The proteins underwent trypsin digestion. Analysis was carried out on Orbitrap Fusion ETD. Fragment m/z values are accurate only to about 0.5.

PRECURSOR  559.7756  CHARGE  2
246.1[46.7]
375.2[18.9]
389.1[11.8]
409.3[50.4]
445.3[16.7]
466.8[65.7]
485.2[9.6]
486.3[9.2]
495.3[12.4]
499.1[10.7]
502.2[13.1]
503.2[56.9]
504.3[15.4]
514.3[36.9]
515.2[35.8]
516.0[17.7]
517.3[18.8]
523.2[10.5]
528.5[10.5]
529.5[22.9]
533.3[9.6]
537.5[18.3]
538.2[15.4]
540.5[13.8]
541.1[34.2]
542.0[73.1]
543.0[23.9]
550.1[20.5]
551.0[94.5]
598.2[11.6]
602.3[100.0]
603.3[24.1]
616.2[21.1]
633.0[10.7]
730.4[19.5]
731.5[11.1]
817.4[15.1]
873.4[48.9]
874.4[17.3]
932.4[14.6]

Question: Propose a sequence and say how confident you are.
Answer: GEDSKVQEAR
Reliability: 99%

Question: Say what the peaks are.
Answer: y2 (246.1); y3 (375.2); b4 (389.1); y7(2+) (409.3); y8(2+) (466.8); y4-18 (485.2); b5-18 (499.1); y4 (503.2); y4 13C (504.3); b5 (517.3); precursor-18(2+) (551.0); b6-18 (598.2); y5 (602.3); y5 13C (603.3); b6 (616.2); y6 (730.4); y6 13C (731.5); y7 (817.4); b8 (873.4); b8 13C (874.4); y8 (932.4)

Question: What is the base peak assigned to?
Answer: m/z: 602.3 | Ion: y5 | Description: the last 5 residues (VQEAR), charge 1+

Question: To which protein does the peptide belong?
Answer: Phospholipid phosphatase 3 (Plpp3, Q99JY8), residues 184 to 193.